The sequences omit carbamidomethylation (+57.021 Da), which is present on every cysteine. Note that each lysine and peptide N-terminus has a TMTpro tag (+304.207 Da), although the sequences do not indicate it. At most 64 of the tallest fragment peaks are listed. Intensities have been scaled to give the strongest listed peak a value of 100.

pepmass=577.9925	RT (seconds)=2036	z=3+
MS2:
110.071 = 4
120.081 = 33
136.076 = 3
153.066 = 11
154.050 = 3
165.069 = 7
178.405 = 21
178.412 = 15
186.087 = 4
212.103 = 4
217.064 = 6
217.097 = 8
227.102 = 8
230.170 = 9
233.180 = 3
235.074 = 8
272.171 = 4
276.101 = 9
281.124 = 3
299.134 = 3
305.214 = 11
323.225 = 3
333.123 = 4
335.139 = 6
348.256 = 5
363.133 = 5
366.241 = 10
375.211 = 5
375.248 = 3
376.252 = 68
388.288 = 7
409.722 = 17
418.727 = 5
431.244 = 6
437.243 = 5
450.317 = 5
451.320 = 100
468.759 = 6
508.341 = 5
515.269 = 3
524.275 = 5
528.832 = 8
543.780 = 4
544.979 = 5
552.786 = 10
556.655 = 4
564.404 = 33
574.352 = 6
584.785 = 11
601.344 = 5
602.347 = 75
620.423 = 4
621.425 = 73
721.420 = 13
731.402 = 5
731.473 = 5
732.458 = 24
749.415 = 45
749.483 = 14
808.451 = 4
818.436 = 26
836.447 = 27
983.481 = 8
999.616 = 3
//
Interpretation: APEFSM(ox)QGLK (prob. 99%)
PTMs: oxidation on M6 | Formula: C65[13C]14H128N14[15N]4O22S | Monoisotopic mass: 1730.9522 Da | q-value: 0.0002 | Order not shown by the fragments: P2-E3
Labelled peaks:
- 120.081: imm. F
- 186.087: internal-QG
- 217.064: internal-SM(ox)-H2O
- 227.102: internal-PE
- 235.074: internal-SM(ox)
- 276.101: internal-M(ox)Q
- 305.214: whole tag
- 333.123: internal-M(ox)QG
- 348.256: a1
- 363.133: internal-SM(ox)Q
- 375.248: y4 2+
- 376.252: b1
- 451.320: y1
- 556.655: parent-CH4SO 3+
- 564.404: y2
- 574.352: a3
- 602.347: b3
- 621.425: y3
- 721.420: a4
- 731.402: b4-H2O
- 731.473: y4-H2O
- 732.458: y4-NH3
- 749.415: b4
- 749.483: y4
- 808.451: a5
- 818.436: b5-H2O
- 836.447: b5
- 983.481: b6

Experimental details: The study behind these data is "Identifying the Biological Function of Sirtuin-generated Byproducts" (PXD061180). This sample is of Homo sapiens origin. Protease for the digest: trypsin. The instrument was Orbitrap Fusion Lumos, and the fragmentation method was HCD.